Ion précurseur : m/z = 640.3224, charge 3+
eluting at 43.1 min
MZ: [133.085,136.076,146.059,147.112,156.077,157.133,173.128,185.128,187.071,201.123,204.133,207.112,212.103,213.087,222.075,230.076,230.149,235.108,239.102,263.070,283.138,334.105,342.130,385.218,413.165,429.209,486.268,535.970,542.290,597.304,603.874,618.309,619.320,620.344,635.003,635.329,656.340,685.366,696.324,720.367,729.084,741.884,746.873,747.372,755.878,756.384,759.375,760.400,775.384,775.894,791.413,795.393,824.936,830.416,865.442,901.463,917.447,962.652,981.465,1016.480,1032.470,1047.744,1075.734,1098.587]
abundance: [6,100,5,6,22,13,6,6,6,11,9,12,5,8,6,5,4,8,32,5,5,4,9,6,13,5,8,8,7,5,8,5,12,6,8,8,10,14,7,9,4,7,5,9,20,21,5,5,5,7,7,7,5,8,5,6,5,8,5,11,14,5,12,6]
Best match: NGKELNKSINPDEAVAYG
Probability: 0.90
Modified residues: none | Theoretical neutral mass: 1917.9432 Da | Mass error: +1.1 ppm | Explained intensity: 40% | Bonds covered: 6 of 17 | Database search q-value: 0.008
Explained peaks: y(2) (239.102), b(4) (429.209), b(5) (542.290), b(6) (656.340), b(10) (1098.587), b(14)^2 (755.878), y(16)-H2O^2 (865.442), b(3)-NH3 (283.138), b(14)-H2O^2 (746.873), b(14)-NH3^2 (747.372), PDE internal (342.130), PDEA internal (413.165), immonium Y (136.076), b(14)^2 M+1 (756.384)

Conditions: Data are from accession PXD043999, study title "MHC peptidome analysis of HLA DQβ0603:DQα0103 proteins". The biological source of the sample is Homo sapiens. Sample details: material: EBV-transformed B cell line, HLA-DQ peptidome. The experiment did not involve protease digestion of the sample. Spectra were acquired by HCD fragmentation; the instrument was Q Exactive.